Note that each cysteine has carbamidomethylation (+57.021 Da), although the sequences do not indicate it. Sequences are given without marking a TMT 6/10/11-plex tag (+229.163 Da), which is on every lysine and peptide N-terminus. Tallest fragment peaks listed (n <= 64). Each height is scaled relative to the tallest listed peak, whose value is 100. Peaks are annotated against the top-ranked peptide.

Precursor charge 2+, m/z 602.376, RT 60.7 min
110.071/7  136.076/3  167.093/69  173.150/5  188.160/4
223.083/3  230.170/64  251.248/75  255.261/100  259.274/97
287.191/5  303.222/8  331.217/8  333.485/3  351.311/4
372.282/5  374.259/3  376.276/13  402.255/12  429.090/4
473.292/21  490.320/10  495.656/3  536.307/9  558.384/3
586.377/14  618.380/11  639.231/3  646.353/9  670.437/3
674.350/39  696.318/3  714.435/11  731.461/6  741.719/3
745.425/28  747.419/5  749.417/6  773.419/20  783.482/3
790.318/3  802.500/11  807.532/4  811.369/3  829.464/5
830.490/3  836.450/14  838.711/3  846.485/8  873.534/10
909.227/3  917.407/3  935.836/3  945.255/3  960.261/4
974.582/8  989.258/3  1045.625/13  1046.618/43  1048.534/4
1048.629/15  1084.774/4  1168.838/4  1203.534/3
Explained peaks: 376.28 -> y1 +K | 490.32 -> y2 +N | 618.38 -> y3 +Q | 731.46 -> y4 +L | 802.50 -> y5 +A | 873.53 -> y6 +A | 331.22 -> b1 +T | 402.26 -> b2 +A | 473.29 -> b3 +A | 586.38 -> b4 +L | 714.44 -> b5 +Q | 303.22 -> a1 | 374.26 -> a2 | 558.38 -> a4 | 230.17 -> cleaved tag
Likeliest peptide: TAALQNK
Probability correct: 99%
PTMs: only the fixed ones
Monoisotopic mass: 1202.7389 Da
Bond coverage: 6 of 6
Measured neutral mass: 1202.737 Da
Stretches of unproven order: none

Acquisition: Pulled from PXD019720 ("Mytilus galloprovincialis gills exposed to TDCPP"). Source species: Mytilus galloprovincialis. Sample details: run type: fraction series; material: gills; mixed conditions: control, solvent control (acetone) and TDCPP 10 µg/L at 7 and 28 days; extract: high pH reversed-phase peptide fraction; fraction: fraction 6. Digestion enzyme: trypsin. Mass spectrometer: LTQ Orbitrap Elite.